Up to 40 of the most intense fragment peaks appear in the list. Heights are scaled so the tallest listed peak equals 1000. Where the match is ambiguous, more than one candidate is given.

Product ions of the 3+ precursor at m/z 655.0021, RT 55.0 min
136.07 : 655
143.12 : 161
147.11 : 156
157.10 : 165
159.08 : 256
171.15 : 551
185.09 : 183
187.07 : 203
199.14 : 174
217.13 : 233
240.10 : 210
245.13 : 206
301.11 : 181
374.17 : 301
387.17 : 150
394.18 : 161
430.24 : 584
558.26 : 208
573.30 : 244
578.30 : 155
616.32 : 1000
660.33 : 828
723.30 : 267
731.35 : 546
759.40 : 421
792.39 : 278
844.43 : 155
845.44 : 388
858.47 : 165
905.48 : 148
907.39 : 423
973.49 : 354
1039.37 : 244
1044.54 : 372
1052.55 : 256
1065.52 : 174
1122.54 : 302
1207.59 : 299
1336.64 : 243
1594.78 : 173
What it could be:
* VVPSPFEYADVVSSTTHK [confident, 99%]
PTMs: none | Formula: C89H135N21O29 | Calculated monoisotopic mass: 1961.9735 Da | Matched intensity: 43% | Bond coverage: 10 of 17 | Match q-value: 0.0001 | Observed mass: 1961.984 Da | Order not shown by the fragments: P3-F6, S14-H17
Labelled peaks: 147.11 y1 +K; 573.30 y5; 660.33 y6 +S; 759.40 y7 +V; 858.47 y8 +V; 973.49 y9 +D; 1044.54 y10 +A; 1207.59 y11 +Y; 1336.64 y12 +E; 199.14 b2 +VV; 171.15 a2; 374.17 int(PFE); 558.26 int(PSPFE); 723.30 int(PFEYAD); 136.07 Y immonium

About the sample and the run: The sample was sourced from Schistosoma mansoni. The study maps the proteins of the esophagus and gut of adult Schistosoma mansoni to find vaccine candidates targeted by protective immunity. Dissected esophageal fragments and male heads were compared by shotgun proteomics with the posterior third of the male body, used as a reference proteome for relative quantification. Adult worms perfused from mice at 45 days, fixed in RNAlater, microdissected; sonicated, RapiGest denaturation, reduction/alkylation, trypsin digestion; nano-LC-MS/MS DDA on Q Exactive HF, Orbitrap Fusion (CID/HCD) or Q Exactive (geLC). The sample: material: esophageal fragment; time: adult, 45 days after mouse infection. Digestion: trypsin.